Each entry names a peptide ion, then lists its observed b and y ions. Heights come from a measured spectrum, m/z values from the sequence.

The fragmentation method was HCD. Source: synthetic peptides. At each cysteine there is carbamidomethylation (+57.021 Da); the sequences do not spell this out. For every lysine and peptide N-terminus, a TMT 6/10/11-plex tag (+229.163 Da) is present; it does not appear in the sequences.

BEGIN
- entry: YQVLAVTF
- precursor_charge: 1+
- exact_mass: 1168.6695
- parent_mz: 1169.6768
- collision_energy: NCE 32
Mass,Abund,assignment
267.134,2,y2
393.234,34,b1
521.292,91,b2
620.361,95,b3
733.445,91,b4
804.482,100,b5
903.550,33,b6
1004.598,5,b7
END

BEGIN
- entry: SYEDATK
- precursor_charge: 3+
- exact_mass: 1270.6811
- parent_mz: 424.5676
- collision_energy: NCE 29
Mass,Abund,assignment
239.165,7,y2^2+
376.276,69,y1
477.323,93,y2
480.266,100,b2
548.361,33,y3
609.308,25,b3
663.387,20,y4
724.335,15,b4
792.430,3,y5
795.372,3,b5
END

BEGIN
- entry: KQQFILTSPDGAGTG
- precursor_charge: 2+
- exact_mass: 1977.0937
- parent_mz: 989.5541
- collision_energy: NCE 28
Mass,Abund,assignment
177.087,2,y2
234.108,2,y3
362.167,5,y5
477.194,1,y6
574.247,94,y7
587.428,11,b1
659.418,57,b7^2+
661.279,33,y8
702.934,68,b8^2+
715.487,6,b2
762.326,10,y9
808.974,100,b10^2+
837.485,38,b11^2+
843.545,9,b3
873.004,76,b12^2+
875.411,9,y10
901.514,32,b13^2+
952.038,27,b14^2+
1103.698,28,b5
1216.782,24,b6
1317.829,23,b7
1404.861,23,b8
1616.941,1,b10
END

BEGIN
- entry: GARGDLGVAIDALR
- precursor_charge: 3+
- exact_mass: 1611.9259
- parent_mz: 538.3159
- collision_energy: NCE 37
Mass,Abund,assignment
175.119,43,y1
257.669,7,b3^2+
286.179,2,b4^2+
288.203,2,y2
343.693,100,b5^2+
358.229,2,b2
359.240,60,y3
400.235,4,b6^2+
428.746,7,b7^2+
464.285,11,y9^2+
474.267,10,y4
478.280,13,b8^2+
513.798,26,b9^2+
570.340,7,b10^2+
587.351,7,y5
627.854,57,b11^2+
628.359,37,y12^2+
658.388,13,y6
663.372,14,b12^2+
663.878,11,y13^2+
719.914,4,b13^2+
757.457,2,y7
814.478,6,y8
856.484,1,b7
927.562,9,y9
1026.589,1,b9
1099.611,1,y11
END

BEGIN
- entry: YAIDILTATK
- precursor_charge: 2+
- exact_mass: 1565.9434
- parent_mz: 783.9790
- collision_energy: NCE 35
Mass,Abund,assignment
376.276,29,y1
393.234,42,b1
464.271,51,b2
477.323,30,y2
548.361,27,y3
577.355,29,b3
649.408,40,y4
692.382,100,b4
762.492,43,y5
805.466,46,b5
875.576,44,y6
918.550,30,b6
990.603,31,y7
1019.597,14,b7
1090.635,8,b8
1103.687,17,y8
1174.724,25,y9
1191.682,6,b9
END

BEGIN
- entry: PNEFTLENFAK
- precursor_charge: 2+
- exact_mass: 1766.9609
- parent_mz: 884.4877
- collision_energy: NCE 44
Mass,Abund,assignment
327.223,4,b1
376.276,100,y1
441.266,48,b2
447.313,49,y2
570.308,100,b3
594.381,23,y3
708.424,24,y4
717.377,47,b4
818.425,44,b5
837.467,12,y5
931.509,16,b6
950.551,9,y6
1051.599,6,y7
1060.551,17,b7
1174.594,12,b8
1198.667,3,y8
1321.663,4,b9
END

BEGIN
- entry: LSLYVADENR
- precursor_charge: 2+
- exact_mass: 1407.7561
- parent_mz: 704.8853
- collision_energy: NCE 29
Mass,Abund,assignment
175.119,21,y1
289.162,76,y2
343.254,42,b1
418.204,96,y3
430.286,18,b2
533.231,9,y4
543.370,25,b3
604.269,9,y5
703.337,11,y6
706.434,34,b4
805.502,30,b5
866.400,22,y7
876.539,20,b6
979.484,18,y8
991.566,100,b7
1066.516,53,y9
1120.609,55,b8
1234.652,15,b9
END

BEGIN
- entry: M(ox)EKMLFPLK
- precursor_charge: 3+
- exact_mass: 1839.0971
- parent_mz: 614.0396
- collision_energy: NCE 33
Mass,Abund,assignment
293.710,11,y3^2+
367.244,3,y4^2+
376.276,24,y1
377.206,2,b1
432.257,7,b3^2+
489.360,11,y2
497.777,10,b4^2+
506.248,3,b2
554.319,37,b5^2+
586.413,100,y3
627.853,65,b6^2+
667.935,11,y7^2+
676.380,4,b7^2+
732.457,14,y8^2+
733.481,30,y4
846.565,8,y5
977.606,3,y6
END

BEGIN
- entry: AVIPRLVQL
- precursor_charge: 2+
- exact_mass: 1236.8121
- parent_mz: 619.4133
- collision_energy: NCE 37
Mass,Abund,assignment
132.102,6,y1
260.160,16,y2
301.207,44,b1
383.760,41,b5^2+
400.276,59,b2
440.303,12,b6^2+
489.837,18,b7^2+
513.360,100,b3
553.866,31,b8^2+
725.467,40,y6
838.551,26,y7
937.619,35,y8
END

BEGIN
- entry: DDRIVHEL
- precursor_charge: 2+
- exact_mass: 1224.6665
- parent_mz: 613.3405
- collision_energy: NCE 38
Mass,Abund,assignment
132.102,7,y1
345.197,41,b1
398.203,54,y3
414.742,24,b5^2+
460.224,29,b2
483.272,100,b6^2+
497.272,9,y4
547.793,80,b7^2+
610.356,7,y5
616.325,16,b3
729.409,8,b4
766.457,28,y6
828.478,20,b5
881.484,50,y7
END

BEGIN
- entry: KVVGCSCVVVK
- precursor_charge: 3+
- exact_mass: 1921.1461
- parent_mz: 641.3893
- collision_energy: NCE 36
Mass,Abund,assignment
294.218,8,b1^2+
343.752,22,b2^2+
376.276,48,y1
393.286,26,b3^2+
421.797,7,b4^2+
475.344,61,y2
501.812,22,b5^2+
545.328,20,b6^2+
574.413,64,y3
587.428,9,b1
625.344,100,b7^2+
673.481,22,y4
674.878,67,b8^2+
686.497,2,b2
724.412,42,b9^2+
773.946,9,b10^2+
785.565,7,b3
833.512,12,y5
842.586,3,b4
920.544,10,y6
1002.617,3,b5
1080.574,2,y7
1137.596,15,y8
1236.664,6,y9
1249.680,6,b7
1335.733,5,y10
1348.748,3,b8
1447.817,3,b9
END

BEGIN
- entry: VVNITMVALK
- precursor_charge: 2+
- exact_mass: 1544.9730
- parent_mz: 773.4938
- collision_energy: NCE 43
Mass,Abund,assignment
329.239,100,b1
376.276,84,y1
428.307,51,b2
489.360,37,y2
542.350,76,b3
560.397,38,y3
655.434,23,b4
659.465,15,y4
756.482,41,b5
790.506,15,y5
887.522,25,b6
891.553,21,y6
986.591,13,b7
1004.638,7,y7
1057.628,10,b8
1217.749,8,y9
END

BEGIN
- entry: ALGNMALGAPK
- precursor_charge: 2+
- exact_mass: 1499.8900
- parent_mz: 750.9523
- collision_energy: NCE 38
Mass,Abund,assignment
301.207,42,b1
376.276,11,y1
414.291,19,b2
471.313,11,b3
473.328,100,y2
544.366,10,y3
585.356,25,b4
601.387,25,y4
714.471,11,y5
716.396,18,b5
785.508,8,y6
787.433,21,b6
900.517,10,b7
916.549,3,y7
957.539,14,b8
1028.576,10,b9
1030.592,3,y8
1087.613,3,y9
1200.697,2,y10
END